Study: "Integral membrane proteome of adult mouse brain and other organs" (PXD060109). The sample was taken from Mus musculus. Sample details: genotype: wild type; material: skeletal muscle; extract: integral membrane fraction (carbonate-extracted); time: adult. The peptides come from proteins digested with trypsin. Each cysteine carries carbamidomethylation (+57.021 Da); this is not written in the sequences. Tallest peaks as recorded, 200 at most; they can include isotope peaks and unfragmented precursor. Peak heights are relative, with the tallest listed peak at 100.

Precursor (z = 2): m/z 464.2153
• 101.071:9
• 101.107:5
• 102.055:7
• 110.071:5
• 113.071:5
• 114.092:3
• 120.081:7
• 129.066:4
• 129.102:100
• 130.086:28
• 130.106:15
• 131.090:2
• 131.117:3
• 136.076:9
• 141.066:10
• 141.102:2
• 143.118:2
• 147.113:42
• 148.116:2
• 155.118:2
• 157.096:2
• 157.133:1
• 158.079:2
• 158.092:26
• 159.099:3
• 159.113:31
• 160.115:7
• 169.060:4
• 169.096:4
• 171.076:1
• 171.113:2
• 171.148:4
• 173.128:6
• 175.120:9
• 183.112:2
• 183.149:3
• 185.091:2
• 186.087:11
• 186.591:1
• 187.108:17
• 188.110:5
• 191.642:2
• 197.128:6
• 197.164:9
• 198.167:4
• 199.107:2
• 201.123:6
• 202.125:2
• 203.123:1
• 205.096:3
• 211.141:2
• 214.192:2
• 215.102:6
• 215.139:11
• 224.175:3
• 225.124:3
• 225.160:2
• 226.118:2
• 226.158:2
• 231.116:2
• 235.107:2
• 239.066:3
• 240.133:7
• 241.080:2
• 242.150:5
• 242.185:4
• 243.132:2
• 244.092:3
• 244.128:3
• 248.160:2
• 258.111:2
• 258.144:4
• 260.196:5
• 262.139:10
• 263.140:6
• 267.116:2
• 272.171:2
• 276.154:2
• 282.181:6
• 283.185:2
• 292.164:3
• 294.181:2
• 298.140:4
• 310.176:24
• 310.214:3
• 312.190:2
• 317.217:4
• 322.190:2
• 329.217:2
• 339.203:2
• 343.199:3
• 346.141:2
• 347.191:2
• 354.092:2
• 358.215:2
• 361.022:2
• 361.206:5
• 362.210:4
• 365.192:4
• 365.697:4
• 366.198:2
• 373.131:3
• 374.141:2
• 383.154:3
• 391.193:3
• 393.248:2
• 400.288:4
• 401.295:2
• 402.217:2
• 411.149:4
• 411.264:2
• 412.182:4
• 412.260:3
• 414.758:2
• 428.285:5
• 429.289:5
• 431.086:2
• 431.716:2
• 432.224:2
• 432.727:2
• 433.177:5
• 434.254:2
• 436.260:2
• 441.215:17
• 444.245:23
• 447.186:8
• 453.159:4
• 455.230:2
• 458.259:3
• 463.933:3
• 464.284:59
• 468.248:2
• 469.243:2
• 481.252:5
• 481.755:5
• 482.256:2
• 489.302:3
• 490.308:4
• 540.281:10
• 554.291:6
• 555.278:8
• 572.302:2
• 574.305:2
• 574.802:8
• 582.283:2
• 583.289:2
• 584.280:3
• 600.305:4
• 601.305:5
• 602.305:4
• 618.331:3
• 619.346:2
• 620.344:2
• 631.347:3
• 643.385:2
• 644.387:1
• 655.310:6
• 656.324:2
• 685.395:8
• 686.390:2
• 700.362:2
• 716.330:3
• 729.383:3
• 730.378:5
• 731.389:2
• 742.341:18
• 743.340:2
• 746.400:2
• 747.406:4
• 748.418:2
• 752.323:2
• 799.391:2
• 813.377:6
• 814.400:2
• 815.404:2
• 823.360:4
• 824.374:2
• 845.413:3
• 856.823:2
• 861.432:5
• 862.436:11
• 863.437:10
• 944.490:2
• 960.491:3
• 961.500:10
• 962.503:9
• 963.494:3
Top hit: NASDVMYK - 99%
Modifications: none
Calculated mass: 926.4168 Da
Share of listed intensity explained: 32%
Bond coverage: 7 of 7
Source protein: Nebulin (Neb, A0A571BF58)
Taxon: Mus musculus
Annotated peaks: 147.113 -> y1, 310.176 -> y2, 441.215 -> y3, 540.281 -> y4, 655.310 -> y5, 742.341 -> y6, 813.377 -> y7, 186.087 -> b2, 129.102 -> y1-H2O, 130.086 -> y1-NH3, 292.164 -> y2-H2O, 169.060 -> b2-NH3, 158.092 -> a2, 346.141 -> internal DVM, 433.177 -> internal SDVM, 101.107 -> imm(K), 136.076 -> imm(Y), 130.106 -> y1-H2O iso1, 131.090 -> y1-NH3 iso1, 148.116 -> y1 iso1, 743.340 -> y6 iso1
Likely co-fragmented peptide: KLSVVDQEKVDK [z=3] - 242.185 -> b2, 262.139 -> y2, 329.217 -> b3, 361.206 -> y3, 428.285 -> b4, 489.302 -> y4, 746.400 -> y6, 861.432 -> y7, 960.491 -> y8